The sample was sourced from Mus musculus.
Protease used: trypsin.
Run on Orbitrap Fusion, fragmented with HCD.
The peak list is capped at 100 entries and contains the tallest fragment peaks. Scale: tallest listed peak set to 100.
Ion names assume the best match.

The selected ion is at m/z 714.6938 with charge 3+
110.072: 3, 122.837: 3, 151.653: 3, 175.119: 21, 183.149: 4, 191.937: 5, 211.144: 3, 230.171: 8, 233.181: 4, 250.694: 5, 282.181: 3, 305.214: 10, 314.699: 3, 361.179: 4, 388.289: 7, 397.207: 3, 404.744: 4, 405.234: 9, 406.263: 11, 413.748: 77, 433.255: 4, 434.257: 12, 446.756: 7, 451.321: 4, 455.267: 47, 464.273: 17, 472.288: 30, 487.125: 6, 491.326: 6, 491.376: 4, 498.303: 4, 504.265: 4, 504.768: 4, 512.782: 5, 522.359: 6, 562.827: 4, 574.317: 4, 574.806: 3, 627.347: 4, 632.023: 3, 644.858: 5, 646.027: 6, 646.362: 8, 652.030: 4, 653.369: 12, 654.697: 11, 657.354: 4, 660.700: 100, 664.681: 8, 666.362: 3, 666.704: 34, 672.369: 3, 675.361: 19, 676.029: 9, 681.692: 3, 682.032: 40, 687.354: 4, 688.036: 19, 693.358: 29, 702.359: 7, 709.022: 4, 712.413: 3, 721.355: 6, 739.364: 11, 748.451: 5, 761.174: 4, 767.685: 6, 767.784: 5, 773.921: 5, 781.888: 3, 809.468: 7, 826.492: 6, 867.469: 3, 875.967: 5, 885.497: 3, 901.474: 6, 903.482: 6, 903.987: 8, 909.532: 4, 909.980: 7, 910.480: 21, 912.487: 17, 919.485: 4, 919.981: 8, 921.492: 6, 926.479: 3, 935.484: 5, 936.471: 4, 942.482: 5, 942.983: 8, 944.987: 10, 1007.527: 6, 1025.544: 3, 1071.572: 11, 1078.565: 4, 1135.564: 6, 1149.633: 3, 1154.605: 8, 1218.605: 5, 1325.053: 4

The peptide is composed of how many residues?
It has 16 residues.

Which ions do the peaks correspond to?
y1	175.119
y4	472.288
y5^2	314.699
y7	826.492
y7^2	413.748
y12^2	702.359
b1	434.257
b4	739.364
b8	1135.564
y4-NH3	455.267
y6-NH3	712.413
y7-NH3	809.468
y7-H2O^2	404.744
y7-NH3^2	405.234
y8-H3PO4	909.532
y9-H3PO4^2	512.782
y12-H3PO4^2	653.369
y12-H2O^2	693.358
b3-CH4SO	574.317
b4-CH4SO	675.361
b4-H2O	721.355
b6-CH4SO	885.497
b8-CH4SO	1071.572
b9-H3PO4	1218.605
b15-H3PO4^2	935.484
a1	406.263
precursor-H3PO4^3	682.032
precursor-NH3^3	709.022
int(PLA)	282.181
int(PLAD)	397.207
intact tag	305.214

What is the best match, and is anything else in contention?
{"[TMTpro]-EM[Oxidation]GTPLADT[Phospho]PTRPVTR": "99%"}

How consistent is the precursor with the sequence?
The theoretical m/z is 714.6910, which gives an error of +3.9 ppm.

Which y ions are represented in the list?
y1, y4, y5, y7 and y12.